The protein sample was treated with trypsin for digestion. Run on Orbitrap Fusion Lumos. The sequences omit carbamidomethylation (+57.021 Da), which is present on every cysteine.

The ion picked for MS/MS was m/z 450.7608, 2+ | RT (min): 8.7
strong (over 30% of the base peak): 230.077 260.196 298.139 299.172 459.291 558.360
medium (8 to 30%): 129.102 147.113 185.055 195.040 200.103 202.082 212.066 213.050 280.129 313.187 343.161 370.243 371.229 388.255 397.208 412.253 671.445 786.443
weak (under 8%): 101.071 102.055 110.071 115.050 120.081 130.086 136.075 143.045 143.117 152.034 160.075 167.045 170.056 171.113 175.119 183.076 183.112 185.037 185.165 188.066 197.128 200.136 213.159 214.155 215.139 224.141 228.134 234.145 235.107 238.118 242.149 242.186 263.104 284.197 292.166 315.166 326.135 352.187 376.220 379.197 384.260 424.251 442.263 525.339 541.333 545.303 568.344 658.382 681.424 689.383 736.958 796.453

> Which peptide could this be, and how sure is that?
DNIVAQLK
Assignment confidence: 0.99

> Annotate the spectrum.
- 101.071: imm. Q
- 129.102: y1-H2O
- 130.086: y1-NH3
- 143.117: int VA-CO
- 147.113: y1
- 171.113: int VA
- 185.165: int IV-CO
- 200.103: int AQ
- 202.082: a2
- 212.066: b2-H2O
- 213.050: b2-NH3
- 213.159: int IV
- 214.155: int QL-CO
- 228.134: int NI
- 230.077: b2
- 242.149: int QL
- 242.186: y2-H2O
- 260.196: y2
- 284.197: int IVA
- 299.172: int VAQ
- 313.187: int AQL
- 315.166: a3
- 326.135: b3-NH3
- 343.161: b3
- 370.243: y3-H2O
- 371.229: y3-NH3
- 388.255: y3
- 412.253: int IVAQ
- 442.263: y4-NH3
- 459.291: y4
- 541.333: y5-NH3
- 558.360: y5
- 671.445: y6

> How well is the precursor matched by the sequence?
We calculate m/z 450.7611, so the error is -0.6 ppm.